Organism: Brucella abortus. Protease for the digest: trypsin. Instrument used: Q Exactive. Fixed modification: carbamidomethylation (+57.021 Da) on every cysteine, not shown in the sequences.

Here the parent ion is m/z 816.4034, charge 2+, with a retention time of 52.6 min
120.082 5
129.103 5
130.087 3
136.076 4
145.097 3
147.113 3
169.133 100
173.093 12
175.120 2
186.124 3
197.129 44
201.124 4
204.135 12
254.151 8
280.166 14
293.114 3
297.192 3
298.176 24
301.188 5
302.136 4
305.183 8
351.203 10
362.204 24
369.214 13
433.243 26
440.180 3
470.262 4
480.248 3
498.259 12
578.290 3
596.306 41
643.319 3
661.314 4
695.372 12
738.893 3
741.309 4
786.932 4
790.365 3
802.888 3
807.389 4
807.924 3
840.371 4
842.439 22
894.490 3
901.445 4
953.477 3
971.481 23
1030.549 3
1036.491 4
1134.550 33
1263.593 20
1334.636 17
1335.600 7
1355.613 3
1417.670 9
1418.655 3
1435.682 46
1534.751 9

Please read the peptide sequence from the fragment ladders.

Converting the precursor at m/z 816.4034 (2+) to neutral mass gives 1630.792 Da.

The y ions, taken from the C-terminus, build up from water plus a proton (19.018):
y1 147.113: +128.095 = K
y2 204.135: +57.022 = G
y3 305.183: +101.048 = T
y4 362.204: +57.021 = G
y5 433.243: +71.039 = A
y6 596.306: +163.063 = Y
y7 695.372: +99.066 = V
y8 842.439: +147.067 = F
y9 971.481: +129.042 = E
y10 1134.550: +163.069 = Y
y11 1263.593: +129.043 = E
y12 1334.636: +71.043 = A
y13 1435.682: +101.046 = T
y14 1534.751: +99.069 = V
MH+ minus the last y ion: 97.05 = P

b series, read from the N-terminus, starting from a proton (1.007):
b2 197.129: +196.122 = a mass that would fit P + V
b3 298.176: +101.047 = T
b4 369.214: +71.038 = A
b5 498.259: +129.045 = E
b6 661.314: +163.055 = Y
b7 790.365: +129.051 = E
b9 1036.491: +246.126 = a mass that would fit F + V

Spectrum assigned to PVTAEYEFVYAGTGK (calc. 1630.788 Da).

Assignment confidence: firm
Peak labels:
120.082 → F immonium
129.103 → y_1-18
130.087 → y_1-17
136.076 → Y immonium
145.097 → int TA-28
147.113 → y_1
169.133 → a_2
173.093 → int TA
186.124 → y_2-18
197.129 → b_2
201.124 → int VT
204.135 → y_2
280.166 → b_3-18
293.114 → int EY
298.176 → b_3
302.136 → int TAE
305.183 → y_3
351.203 → b_4-18
362.204 → y_4
369.214 → b_4
433.243 → y_5
440.180 → int YEF
470.262 → a_5
480.248 → b_5-18
498.259 → b_5
578.290 → y_6-18
596.306 → y_6
643.319 → b_6-18
661.314 → b_6
695.372 → y_7
790.365 → b_7
807.389 → precursor-18^2
842.439 → y_8
953.477 → y_9-18
971.481 → y_9
1036.491 → b_9
1134.550 → y_10
1263.593 → y_11
1334.636 → y_12
1417.670 → y_13-18
1418.655 → y_13-17
1435.682 → y_13
1534.751 → y_14